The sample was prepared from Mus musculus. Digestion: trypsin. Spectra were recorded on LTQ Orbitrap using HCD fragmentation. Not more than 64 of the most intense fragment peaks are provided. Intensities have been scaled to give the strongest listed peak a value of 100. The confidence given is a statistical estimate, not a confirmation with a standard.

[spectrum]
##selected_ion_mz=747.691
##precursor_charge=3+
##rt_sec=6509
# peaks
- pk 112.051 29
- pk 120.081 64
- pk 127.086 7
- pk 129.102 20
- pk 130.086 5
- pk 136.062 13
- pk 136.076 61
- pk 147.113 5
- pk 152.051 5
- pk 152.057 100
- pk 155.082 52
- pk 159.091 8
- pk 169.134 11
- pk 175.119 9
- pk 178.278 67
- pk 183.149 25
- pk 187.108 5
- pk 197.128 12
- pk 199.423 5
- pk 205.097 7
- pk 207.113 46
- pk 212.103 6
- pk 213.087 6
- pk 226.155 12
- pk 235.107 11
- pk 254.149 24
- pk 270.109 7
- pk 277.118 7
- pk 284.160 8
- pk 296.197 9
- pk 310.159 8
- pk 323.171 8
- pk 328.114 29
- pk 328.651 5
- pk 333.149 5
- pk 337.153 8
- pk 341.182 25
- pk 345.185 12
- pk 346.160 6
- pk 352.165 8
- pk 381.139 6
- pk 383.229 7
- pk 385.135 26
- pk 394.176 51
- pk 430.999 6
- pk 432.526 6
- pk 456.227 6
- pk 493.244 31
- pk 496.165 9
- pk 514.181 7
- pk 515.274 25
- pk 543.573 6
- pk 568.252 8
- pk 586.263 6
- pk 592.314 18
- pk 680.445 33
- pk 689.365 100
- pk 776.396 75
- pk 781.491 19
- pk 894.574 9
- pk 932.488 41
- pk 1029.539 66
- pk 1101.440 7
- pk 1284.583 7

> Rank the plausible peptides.
SFFGFEGPDDLPGVSPVVC[Carbamidomethyl]SK
Assignment confidence: confident
Alternative assignments: nothing close

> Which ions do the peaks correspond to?
689.365 (y6) | 776.396 (y7) | 1029.539 (y10) | 120.081 (F immonium) | 155.082 (int. GP) | 394.176 (y3) | 207.113 (a2) | 932.488 (y9) | 493.244 (y4) | 328.114 (int. PDD) | 385.135 (int. GPDD) | 341.182 (int. PGVS) | 515.274 (y10^2+) | 254.149 (int. PGV) | 129.102 (y1-H2O) | 592.314 (y5) | 197.128 (int. PV) | 345.185 (y6^2+) | 169.134 (int. PV-CO) | 235.107 (b2) | 296.197 (int. PVV) | 284.160 (int. VSP) | 568.252 (b5-H2O) | 352.165 (int. FFG) | 127.086 (int. GP-CO) | 383.229 (int. VSPV) | 270.109 (int. GPD) | 205.097 (int. FG) | 277.118 (int. FE) | 456.227 (int. PVVC[Carbamidomethyl]) | 213.087 (int. PD) | 586.263 (b5) | 187.108 (int. VS) | 147.113 (y1) | 130.086 (y1-NH3)

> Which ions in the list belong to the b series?
b2 and b5.